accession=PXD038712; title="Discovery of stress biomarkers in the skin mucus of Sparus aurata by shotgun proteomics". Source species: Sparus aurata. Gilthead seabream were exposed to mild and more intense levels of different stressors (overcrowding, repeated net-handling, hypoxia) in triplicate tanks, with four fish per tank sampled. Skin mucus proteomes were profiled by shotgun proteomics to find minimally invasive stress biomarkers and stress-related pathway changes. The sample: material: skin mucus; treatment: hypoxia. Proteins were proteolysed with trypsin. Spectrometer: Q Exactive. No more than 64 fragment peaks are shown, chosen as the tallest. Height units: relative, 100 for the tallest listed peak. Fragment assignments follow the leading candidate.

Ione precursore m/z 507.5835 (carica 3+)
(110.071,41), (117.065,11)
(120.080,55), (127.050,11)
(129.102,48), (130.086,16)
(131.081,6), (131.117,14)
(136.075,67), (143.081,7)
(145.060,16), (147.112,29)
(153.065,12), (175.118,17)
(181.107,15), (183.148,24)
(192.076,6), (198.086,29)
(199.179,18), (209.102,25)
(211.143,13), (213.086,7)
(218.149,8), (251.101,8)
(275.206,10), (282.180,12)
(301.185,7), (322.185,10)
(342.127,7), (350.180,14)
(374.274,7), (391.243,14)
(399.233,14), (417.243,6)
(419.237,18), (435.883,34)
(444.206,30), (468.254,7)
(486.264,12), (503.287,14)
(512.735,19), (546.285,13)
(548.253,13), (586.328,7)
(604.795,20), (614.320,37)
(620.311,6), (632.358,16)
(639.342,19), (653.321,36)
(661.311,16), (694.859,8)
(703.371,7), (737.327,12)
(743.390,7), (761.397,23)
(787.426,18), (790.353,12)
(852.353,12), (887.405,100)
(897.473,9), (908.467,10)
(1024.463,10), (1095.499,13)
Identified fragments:
110.071 → Imm-H
117.065 → a2+
127.050 → b2-H2O+
145.060 → b2+
175.118 → y1+
198.086 → b3-H2O+
282.180 → API internal
322.185 → IAH internal
342.127 → PED internal
399.233 → y3-H2O+
417.243 → y3+
419.237 → PIAH internal
435.883 → y11+++
444.206 → y7++
512.735 → y8++
546.285 → y4+
548.253 → y9++
604.795 → y10++
653.321 → y11++
661.311 → y5+
790.353 → y6+
887.405 → y7+
1024.463 → y8+
1095.499 → y9+
Likeliest peptide: GSAPIAHPEDELER
Est. probability: 0.99
Modifications: none; Source protein: LIM domain containing preferred translocation partner in lipoma (LPP, A0A671UR65); Protein positions: 335-348; Taxon: Sparus aurata; Stretches of unproven order: G1-S2, L12-E13
Probable second peptide in the scan: RLESQFEEEVKK (3+), giving y1+ 147.112, y2+ 275.206, y3+ 374.274, b4+ 486.264, b5+ 614.320, y5+ 632.358, y6+ 761.397, y7+ 908.467